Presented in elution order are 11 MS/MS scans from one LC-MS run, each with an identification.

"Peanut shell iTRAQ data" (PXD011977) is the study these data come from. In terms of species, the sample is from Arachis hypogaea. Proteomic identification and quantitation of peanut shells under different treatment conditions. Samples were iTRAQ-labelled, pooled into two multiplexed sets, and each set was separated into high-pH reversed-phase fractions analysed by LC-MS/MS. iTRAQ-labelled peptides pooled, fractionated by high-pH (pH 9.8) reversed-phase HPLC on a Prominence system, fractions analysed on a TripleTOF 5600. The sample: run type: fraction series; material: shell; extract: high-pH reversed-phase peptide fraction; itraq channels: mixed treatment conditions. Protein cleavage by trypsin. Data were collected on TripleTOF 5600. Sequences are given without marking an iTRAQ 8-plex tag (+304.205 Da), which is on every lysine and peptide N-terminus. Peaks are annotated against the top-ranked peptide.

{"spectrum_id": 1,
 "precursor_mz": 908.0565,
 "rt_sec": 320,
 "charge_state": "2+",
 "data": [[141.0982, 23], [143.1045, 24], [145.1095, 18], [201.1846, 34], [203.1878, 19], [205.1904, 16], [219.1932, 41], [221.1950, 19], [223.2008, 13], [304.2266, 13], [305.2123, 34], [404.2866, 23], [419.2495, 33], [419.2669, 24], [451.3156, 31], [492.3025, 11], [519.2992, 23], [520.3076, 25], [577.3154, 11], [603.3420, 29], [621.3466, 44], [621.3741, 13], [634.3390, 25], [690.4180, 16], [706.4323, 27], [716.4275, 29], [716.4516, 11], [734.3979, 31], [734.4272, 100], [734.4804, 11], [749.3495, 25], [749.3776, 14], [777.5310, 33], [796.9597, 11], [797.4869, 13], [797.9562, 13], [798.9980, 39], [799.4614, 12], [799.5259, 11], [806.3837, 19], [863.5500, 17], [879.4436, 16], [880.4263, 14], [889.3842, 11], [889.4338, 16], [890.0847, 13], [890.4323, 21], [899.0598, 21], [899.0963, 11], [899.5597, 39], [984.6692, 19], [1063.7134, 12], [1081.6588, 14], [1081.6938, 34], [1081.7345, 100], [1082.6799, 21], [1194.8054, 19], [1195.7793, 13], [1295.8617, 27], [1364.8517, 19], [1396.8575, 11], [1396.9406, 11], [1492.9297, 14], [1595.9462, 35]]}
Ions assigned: {"whole tag": 305.2123, "b1": 419.2495, "y1": 451.3156, "a2": 492.3025, "b2": 520.3076, "b3-H2O": 603.3420, "b3": 621.3466, "b4-H2O": 716.4275, "b4": 734.4272, "precursor-H2O++": 899.0598, "precursor-NH3++": 899.5597, "y3": 984.6692, "y4-H2O": 1063.7134, "y4": 1081.7345, "y5": 1194.8054, "y6": 1295.8617, "b7": 1364.8517}
Candidate: NTTIPTKK, almost certain
Theoretical neutral mass: 1814.1394 Da | Explained intensity: 40%

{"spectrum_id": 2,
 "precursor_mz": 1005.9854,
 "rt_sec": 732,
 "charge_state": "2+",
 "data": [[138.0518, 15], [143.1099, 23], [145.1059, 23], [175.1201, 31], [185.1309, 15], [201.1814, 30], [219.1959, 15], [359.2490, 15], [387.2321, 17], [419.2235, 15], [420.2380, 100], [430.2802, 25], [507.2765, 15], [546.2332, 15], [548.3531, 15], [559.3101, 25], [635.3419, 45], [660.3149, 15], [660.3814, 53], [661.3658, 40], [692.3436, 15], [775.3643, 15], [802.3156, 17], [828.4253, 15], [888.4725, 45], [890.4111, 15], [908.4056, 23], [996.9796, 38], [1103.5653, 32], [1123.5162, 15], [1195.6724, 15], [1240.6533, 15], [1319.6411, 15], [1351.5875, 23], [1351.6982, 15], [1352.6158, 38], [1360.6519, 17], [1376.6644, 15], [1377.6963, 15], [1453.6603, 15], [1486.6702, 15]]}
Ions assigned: {"y1": 175.1201, "b1": 420.2380, "y4": 430.2802, "b2": 507.2765, "y5": 559.3101, "b3": 635.3419, "y12++": 660.3149, "b4": 692.3436, "y8": 888.4725, "b6-H2O": 890.4111, "precursor-H2O++": 996.9796, "y10": 1103.5653, "b8": 1123.5162, "y12": 1319.6411, "y13": 1376.6644}
Candidate: DSQGSENTLDTEALAR, almost certain
Theoretical neutral mass: 2009.9808 Da | Explained intensity: 46%

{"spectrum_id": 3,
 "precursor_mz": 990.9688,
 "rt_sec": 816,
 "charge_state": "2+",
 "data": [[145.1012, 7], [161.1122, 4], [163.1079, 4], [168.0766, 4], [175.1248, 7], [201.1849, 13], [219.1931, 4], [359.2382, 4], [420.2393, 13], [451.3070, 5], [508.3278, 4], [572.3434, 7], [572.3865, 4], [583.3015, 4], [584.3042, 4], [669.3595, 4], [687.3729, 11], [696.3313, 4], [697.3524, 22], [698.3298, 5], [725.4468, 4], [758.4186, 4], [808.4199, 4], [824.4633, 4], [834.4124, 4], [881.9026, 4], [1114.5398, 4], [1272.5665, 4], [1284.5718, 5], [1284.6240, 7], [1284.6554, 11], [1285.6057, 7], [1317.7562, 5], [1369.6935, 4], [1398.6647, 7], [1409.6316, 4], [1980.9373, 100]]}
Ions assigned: {"y3": 359.2382, "b1": 420.2393, "y5": 572.3434, "b2": 583.3015, "a3": 669.3595, "y6": 687.3729, "b3": 697.3524, "y11": 1284.6240, "y12": 1398.6647, "b9": 1409.6316}
Candidate: DYNPEQNEDNVLAR, highly likely
Theoretical neutral mass: 1979.9492 Da | Explained intensity: 26%

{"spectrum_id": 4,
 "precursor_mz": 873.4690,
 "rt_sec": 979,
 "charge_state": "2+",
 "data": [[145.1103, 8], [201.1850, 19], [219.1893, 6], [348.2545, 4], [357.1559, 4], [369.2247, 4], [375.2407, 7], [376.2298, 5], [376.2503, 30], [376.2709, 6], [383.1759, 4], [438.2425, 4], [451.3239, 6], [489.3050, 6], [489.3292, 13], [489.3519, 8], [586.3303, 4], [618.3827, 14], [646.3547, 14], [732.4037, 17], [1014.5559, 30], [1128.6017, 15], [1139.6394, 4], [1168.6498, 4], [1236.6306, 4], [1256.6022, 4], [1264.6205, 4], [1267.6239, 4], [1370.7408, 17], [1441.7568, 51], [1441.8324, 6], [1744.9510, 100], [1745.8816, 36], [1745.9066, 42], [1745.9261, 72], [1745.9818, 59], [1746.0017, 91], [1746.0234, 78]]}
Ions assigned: {"a1": 348.2545, "y3": 375.2407, "b1": 376.2503, "b2": 489.3292, "b3": 618.3827, "y6": 646.3547, "y10": 1014.5559, "y11": 1128.6017, "y13": 1370.7408, "b12-NH3": 1441.7568, "precursor": 1745.9818}
Candidate: AIENPGLTPSSSLR, highly likely
Theoretical neutral mass: 1744.9626 Da | Explained intensity: 32%

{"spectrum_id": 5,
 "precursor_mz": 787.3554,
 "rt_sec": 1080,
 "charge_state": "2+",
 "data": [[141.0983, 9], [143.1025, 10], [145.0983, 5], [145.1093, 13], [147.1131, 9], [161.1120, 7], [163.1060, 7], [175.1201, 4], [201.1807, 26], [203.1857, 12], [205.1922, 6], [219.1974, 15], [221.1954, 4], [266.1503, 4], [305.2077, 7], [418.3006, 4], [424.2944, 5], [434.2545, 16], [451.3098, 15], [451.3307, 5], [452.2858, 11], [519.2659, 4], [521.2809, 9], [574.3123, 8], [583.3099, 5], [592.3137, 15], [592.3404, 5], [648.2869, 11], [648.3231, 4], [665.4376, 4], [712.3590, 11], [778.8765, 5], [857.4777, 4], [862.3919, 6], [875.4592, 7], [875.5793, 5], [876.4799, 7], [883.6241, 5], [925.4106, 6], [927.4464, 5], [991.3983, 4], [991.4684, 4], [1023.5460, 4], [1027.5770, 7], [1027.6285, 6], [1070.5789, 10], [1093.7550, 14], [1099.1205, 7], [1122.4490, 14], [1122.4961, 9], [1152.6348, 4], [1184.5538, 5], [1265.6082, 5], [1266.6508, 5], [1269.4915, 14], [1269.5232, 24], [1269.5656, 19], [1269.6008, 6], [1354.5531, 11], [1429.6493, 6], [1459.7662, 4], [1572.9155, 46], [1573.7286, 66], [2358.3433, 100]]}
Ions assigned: {"y1": 175.1201, "a1": 424.2944, "b1": 452.2858, "b2": 583.3099, "y5": 648.2869, "b3": 712.3590, "precursor-NH3++": 778.8765, "y7": 862.3919, "b7": 1184.5538}
Candidate: FMEVDEEQSR, highly likely
Theoretical neutral mass: 1572.7397 Da | Explained intensity: 9%

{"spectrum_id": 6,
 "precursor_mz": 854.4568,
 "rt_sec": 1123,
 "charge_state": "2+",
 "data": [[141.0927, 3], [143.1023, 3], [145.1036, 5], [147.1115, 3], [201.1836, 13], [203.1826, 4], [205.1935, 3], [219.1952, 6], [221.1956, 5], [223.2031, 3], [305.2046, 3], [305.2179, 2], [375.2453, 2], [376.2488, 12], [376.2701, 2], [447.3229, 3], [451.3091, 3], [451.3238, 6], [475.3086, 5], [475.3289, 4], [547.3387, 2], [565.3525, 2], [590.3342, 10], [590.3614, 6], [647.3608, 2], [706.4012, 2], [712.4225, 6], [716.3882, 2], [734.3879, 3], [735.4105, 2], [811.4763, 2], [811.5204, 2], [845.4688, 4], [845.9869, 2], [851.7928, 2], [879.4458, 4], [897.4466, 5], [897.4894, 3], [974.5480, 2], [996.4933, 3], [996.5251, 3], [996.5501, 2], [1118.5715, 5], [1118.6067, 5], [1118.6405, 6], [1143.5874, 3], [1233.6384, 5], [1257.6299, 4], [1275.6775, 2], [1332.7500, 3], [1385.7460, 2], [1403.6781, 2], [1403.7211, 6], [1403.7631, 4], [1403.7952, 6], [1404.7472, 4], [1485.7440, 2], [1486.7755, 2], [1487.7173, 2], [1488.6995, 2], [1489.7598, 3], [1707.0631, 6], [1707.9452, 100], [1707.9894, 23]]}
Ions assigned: {"b1": 376.2488, "a2": 447.3229, "y1": 451.3238, "b2": 475.3086, "y2": 565.3525, "b3": 590.3342, "b4": 647.3608, "a5": 706.4012, "y3": 712.4225, "b5-H2O": 716.3882, "b5": 734.3879, "y4": 811.4763, "precursor-H2O++": 845.4688, "b6-H2O": 879.4458, "b6": 897.4466, "y5": 974.5480, "b7": 996.5251, "y7": 1118.6067, "b8": 1143.5874, "y8": 1233.6384, "b9": 1257.6299, "precursor": 1707.9452}
Candidate: AVDGSYVFNK, almost certain
Theoretical neutral mass: 1706.9453 Da | Explained intensity: 53%

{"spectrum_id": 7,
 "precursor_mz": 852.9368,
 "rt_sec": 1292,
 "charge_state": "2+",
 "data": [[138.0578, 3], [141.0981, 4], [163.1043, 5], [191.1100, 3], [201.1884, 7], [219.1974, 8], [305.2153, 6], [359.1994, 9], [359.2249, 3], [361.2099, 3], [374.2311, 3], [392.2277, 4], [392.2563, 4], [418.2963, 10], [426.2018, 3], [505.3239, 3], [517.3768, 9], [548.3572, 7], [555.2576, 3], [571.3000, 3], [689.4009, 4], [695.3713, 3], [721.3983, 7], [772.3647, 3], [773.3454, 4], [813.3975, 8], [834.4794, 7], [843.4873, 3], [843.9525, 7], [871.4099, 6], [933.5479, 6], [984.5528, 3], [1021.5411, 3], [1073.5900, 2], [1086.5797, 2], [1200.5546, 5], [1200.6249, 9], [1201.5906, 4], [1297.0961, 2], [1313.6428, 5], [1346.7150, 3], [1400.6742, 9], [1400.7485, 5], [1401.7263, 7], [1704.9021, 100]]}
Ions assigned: {"y3": 359.1994, "b2": 505.3239, "b4": 721.3983, "y8": 772.3647, "b5": 834.4794, "precursor-H2O++": 843.9525, "y9": 871.4099, "b6": 933.5479, "y13": 1313.6428, "b11": 1346.7150, "precursor": 1704.9021}
Candidate: SLSEIVGGSPDSPR, highly likely
Theoretical neutral mass: 1703.8997 Da | Explained intensity: 50%

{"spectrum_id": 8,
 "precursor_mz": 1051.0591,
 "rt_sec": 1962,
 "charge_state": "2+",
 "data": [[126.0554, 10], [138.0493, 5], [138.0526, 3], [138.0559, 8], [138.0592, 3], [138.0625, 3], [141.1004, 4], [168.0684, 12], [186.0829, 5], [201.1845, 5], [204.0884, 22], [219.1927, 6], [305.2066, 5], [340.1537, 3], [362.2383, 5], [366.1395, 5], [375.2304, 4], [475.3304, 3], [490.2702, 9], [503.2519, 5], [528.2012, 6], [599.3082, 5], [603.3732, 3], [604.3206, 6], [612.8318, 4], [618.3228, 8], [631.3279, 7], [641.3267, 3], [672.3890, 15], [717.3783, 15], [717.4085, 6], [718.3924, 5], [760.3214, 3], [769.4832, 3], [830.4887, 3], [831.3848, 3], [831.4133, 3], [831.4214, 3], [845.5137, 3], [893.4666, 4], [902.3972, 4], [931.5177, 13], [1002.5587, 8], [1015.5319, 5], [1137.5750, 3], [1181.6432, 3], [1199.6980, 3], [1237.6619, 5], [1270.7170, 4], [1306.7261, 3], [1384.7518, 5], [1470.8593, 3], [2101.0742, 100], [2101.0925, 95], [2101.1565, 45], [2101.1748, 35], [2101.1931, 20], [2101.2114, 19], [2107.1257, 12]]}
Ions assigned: {"b1": 362.2383, "y4": 503.2519, "b4": 604.3206, "y5": 631.3279, "b5": 717.4085, "y7": 831.3848, "y9": 1015.5319, "b9": 1199.6980, "b10": 1270.7170}
Candidate: GQGGIQQLLAAEQEAQR, highly likely
Theoretical neutral mass: 2100.1230 Da | Explained intensity: 7%

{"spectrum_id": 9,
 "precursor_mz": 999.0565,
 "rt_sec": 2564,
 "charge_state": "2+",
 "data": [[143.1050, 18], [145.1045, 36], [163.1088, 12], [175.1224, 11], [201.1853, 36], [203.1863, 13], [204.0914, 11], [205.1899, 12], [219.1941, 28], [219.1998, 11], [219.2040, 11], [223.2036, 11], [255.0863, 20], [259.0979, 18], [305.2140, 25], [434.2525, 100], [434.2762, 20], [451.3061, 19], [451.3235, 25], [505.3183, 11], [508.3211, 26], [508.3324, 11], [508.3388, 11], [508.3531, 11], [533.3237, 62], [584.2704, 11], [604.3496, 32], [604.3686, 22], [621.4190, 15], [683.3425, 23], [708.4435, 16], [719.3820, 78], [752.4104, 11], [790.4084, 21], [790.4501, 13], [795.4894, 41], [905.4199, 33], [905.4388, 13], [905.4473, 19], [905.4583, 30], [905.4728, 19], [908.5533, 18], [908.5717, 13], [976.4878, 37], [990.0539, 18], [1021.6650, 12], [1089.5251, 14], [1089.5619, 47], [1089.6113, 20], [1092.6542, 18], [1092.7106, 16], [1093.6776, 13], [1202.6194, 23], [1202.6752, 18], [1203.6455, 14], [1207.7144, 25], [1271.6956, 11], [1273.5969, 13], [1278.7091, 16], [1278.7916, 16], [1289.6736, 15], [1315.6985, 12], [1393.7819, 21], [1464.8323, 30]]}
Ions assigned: {"whole tag": 305.2140, "b1": 434.2525, "y1": 451.3235, "y2": 508.3388, "b2": 533.3237, "b3": 604.3686, "y3": 621.4190, "y4": 708.4435, "b4": 719.3820, "y5": 795.4894, "b6": 905.4473, "y6": 908.5717, "b7": 976.4878, "precursor-H2O++": 990.0539, "y7": 1021.6650, "b8": 1089.5619, "y8": 1092.7106, "b9": 1202.6752, "y9": 1207.7144, "b10-H2O": 1271.6956, "b10": 1289.6736, "y11": 1393.7819, "y12": 1464.8323}
Candidate: EVADADALISSLGK, almost certain
Theoretical neutral mass: 1996.1302 Da | Explained intensity: 48%

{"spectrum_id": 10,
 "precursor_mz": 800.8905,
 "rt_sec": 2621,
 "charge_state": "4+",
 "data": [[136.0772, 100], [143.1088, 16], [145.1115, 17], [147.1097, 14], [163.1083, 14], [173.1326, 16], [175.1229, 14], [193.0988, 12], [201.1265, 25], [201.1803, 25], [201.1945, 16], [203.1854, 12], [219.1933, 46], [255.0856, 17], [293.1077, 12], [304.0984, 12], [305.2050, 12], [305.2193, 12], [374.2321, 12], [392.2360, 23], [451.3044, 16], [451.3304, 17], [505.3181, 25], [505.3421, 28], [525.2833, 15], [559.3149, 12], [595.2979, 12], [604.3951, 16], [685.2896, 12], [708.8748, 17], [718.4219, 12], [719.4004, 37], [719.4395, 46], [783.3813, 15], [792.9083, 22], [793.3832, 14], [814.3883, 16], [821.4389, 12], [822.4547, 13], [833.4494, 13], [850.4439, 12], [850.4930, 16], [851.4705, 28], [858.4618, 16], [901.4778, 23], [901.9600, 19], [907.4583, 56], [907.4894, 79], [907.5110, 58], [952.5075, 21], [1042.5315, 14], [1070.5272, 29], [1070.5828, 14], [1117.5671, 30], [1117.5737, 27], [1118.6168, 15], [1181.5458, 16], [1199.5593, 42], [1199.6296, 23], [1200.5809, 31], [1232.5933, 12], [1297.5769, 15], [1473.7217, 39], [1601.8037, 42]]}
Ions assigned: {"imm. Y": 136.0772, "b3": 604.3951, "y9++": 708.8748, "y11-NH3++": 792.9083, "y13++": 901.4778, "b6": 907.4894, "y6": 1117.5737, "y7": 1232.5933, "y11": 1601.8037}
Candidate: SLVDMGYEVTSIQGALDHEERDK, highly likely
Theoretical neutral mass: 3199.6281 Da | Explained intensity: 23%

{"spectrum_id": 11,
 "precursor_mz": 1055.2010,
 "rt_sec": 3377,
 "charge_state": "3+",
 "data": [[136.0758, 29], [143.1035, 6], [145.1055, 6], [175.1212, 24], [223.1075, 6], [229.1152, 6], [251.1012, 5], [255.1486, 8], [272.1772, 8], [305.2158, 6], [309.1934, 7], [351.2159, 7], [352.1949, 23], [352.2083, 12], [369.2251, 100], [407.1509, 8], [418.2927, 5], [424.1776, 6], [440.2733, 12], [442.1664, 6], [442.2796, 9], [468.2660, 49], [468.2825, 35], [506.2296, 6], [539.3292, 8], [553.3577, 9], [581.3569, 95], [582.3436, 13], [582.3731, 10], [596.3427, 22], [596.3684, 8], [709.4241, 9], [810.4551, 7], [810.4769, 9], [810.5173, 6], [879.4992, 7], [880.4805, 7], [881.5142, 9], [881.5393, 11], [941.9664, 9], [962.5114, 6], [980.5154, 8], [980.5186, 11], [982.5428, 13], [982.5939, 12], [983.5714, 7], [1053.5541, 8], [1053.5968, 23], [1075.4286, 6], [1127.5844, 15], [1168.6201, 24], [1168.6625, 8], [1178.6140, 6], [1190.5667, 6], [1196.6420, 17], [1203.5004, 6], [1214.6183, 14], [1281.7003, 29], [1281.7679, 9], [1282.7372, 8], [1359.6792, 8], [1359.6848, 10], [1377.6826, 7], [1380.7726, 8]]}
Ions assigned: {"imm. Y": 136.0758, "y1": 175.1212, "internal-SY-CO": 223.1075, "internal-LD": 229.1152, "internal-SY": 251.1012, "y2-NH3": 255.1486, "y3-NH3": 352.1949, "y3": 369.2251, "internal-YDQ": 407.1509, "a1": 440.2733, "b1": 468.2825, "y5": 539.3292, "a2": 553.3577, "b2": 581.3569, "y6": 596.3427, "y7": 709.4241, "y8": 810.4769, "b5": 879.4992, "y9": 881.5142, "b6-H2O": 962.5114, "b6": 980.5186, "y10": 982.5428, "y11": 1053.5968, "b7": 1127.5844, "y12": 1168.6201, "b8-H2O": 1196.6420, "b8": 1214.6183, "y13": 1281.7003, "b9-H2O": 1359.6848, "b9": 1377.6826, "y14": 1380.7726}
Candidate: YIPSNTFSYYDQVLDATATLGAVPPR, almost certain
Theoretical neutral mass: 3162.6180 Da | Explained intensity: 67%